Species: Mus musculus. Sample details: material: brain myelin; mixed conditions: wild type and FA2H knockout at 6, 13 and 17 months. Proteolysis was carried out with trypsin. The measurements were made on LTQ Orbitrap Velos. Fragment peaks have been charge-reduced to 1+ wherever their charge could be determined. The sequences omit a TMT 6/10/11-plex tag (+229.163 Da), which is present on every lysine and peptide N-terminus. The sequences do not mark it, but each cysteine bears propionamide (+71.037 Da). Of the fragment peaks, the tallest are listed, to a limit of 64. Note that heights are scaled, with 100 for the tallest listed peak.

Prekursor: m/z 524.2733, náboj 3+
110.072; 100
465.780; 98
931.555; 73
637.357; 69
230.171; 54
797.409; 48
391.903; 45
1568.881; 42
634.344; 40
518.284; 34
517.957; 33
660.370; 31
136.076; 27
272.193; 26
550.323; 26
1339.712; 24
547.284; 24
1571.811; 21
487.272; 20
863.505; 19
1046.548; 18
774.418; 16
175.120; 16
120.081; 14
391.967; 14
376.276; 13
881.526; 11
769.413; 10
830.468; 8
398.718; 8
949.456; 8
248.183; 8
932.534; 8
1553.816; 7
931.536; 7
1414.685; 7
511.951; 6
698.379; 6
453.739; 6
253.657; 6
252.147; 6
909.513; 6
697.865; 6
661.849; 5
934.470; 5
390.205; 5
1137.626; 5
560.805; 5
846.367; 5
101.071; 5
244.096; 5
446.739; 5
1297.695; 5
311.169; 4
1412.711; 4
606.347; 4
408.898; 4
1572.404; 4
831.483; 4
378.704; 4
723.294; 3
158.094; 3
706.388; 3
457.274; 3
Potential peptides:
1) EQFYHSCK	99%
PTMs: only the fixed ones; Elemental formula: C65[13C]8H109N15[15N]2O19S; Mass error: -2.2 ppm; Explained intensity: 39%; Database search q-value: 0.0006; Protein: CDK5 regulatory subunit-associated protein 3 (Cdk5rap3, Q99LM2); Position in protein: 159-166; Precursor neutral mass: 1569.798 Da; Order not shown by the fragments: E1-Q2
Peak assignments: 101.071 = Imm-Q, 110.072 = Imm-H, 120.081 = Imm-F, 136.076 = Imm-Y, 230.171 = tag ion, 376.276 = y1, 378.704 = y4-H2O 2+, 487.272 = b2, 550.323 = y2, 606.347 = a3, 634.344 = b3, 637.357 = y3, 769.413 = a4, 774.418 = y4, 797.409 = b4, 934.470 = b5